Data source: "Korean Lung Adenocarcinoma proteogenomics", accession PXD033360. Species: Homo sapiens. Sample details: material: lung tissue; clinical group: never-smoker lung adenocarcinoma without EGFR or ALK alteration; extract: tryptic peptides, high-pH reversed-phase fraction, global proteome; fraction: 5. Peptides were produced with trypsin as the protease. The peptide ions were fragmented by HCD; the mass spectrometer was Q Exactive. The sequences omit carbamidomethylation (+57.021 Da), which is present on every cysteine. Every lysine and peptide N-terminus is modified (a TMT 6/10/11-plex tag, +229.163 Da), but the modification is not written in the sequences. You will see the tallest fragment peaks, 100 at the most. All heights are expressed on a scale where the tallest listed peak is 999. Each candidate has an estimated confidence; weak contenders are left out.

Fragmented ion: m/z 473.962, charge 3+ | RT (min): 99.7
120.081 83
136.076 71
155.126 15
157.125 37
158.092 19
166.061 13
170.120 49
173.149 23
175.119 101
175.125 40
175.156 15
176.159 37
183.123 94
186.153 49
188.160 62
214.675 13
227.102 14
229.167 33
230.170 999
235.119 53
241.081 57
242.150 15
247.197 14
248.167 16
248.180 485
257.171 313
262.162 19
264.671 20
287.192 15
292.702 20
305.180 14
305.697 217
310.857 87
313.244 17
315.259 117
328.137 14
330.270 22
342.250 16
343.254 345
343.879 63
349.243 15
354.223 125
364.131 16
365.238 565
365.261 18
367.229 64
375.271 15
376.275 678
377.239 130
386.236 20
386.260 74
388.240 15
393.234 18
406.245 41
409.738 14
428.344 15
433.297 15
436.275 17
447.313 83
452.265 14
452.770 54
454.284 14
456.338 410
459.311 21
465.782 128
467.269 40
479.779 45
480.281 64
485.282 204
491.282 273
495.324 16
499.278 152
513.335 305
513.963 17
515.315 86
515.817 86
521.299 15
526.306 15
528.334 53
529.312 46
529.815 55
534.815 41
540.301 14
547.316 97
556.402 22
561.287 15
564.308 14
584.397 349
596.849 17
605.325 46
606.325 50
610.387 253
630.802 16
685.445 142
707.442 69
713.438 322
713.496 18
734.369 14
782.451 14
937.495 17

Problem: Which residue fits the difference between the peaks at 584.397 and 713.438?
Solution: With a residue mass of 129.043, glutamate (E) matches the gap of 129.041.

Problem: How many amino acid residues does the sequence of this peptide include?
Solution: 8 residues.

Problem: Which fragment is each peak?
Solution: {"376.28": "y(1) +K", "513.34": "y(2) +H", "257.17": "y(2)^2+", "610.39": "y(3) +P", "305.70": "y(3)^2+", "707.44": "y(4) +P", "354.22": "y(4)^2+", "343.25": "b(1) +I", "456.34": "b(2) +I", "584.40": "b(3) +Q", "713.44": "b(4) +E", "495.32": "y(2)-H2O", "409.74": "y(5)-H2O^2+", "315.26": "a(1)", "428.34": "a(2)", "556.40": "a(3)", "685.45": "a(4)", "230.17": "intact tag"}

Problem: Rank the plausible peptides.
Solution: IIQEPPHK
P(correct): 99%

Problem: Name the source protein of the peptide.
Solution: Transcription elongation regulator 1 (TCERG1, O14776), residues 571 to 578.